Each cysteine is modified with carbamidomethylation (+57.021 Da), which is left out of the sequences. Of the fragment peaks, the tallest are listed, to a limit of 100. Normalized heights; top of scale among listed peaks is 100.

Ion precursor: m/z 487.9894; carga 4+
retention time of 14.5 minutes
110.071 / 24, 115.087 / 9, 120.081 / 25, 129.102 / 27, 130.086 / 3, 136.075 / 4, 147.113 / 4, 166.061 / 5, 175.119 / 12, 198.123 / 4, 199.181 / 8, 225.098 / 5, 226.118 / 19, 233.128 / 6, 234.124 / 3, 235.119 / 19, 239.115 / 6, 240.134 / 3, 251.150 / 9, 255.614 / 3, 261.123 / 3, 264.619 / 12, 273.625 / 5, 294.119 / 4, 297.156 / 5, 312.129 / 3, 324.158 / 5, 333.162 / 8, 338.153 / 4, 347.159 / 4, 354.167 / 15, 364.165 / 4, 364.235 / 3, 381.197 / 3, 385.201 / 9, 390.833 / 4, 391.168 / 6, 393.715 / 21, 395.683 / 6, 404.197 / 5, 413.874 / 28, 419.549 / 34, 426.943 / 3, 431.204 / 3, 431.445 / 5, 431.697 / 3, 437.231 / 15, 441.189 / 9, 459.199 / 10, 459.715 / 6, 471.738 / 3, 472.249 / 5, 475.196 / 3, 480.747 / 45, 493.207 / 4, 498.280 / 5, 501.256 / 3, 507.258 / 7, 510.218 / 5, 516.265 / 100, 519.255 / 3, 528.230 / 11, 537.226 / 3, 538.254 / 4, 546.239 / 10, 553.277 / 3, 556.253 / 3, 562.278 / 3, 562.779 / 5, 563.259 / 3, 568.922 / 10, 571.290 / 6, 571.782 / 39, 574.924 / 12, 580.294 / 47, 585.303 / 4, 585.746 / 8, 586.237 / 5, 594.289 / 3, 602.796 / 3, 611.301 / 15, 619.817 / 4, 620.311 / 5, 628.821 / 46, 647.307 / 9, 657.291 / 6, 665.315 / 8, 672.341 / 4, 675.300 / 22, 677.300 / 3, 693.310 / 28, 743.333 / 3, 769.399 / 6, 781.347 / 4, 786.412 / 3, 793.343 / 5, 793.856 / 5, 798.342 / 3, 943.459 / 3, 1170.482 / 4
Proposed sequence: HPHSSFPQASSPSSPSRR
How sure: high
Not ruled out: none close
Molecular formula: C82H125N29O27
Calculated mass: 1947.9300 Da
Explained intensity: 67%
Measured neutral mass: 1947.928 Da
Peak assignments:
110.071 H immonium
120.081 F immonium
175.119 y1
198.123 int(PQ-CO)
225.098 int(HS)
226.118 int(PQ)
235.119 b2
264.619 b5-H2O^2
273.625 b5^2
294.119 int(HSS-H2O)
297.156 int(PQA)
312.129 int(HSS)
338.153 b6-H2O^2
347.159 b6^2
354.167 b3-H2O
385.201 y7-NH3^2
393.715 y7^2
395.683 b7^2
419.549 y12^3
437.231 y8^2
459.199 int(HSSF)
459.715 b8^2
471.738 y9-H2O^2
480.747 y9^2
498.280 y4-NH3
507.258 y10-H2O^2
516.265 y10^2
528.230 b5-H2O
546.239 b5
556.253 int(PHSSF)
571.290 y11-H2O^2
571.782 y11-NH3^2
580.294 y11^2
619.817 y12-H2O^2
620.311 y12-NH3^2
628.821 y12^2
665.315 a6
672.341 y6-NH3
675.300 b6-H2O
693.310 b6
769.399 y7-NH3
943.459 y9-NH3

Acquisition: Fragmentation type: HCD. Material: synthetic peptides.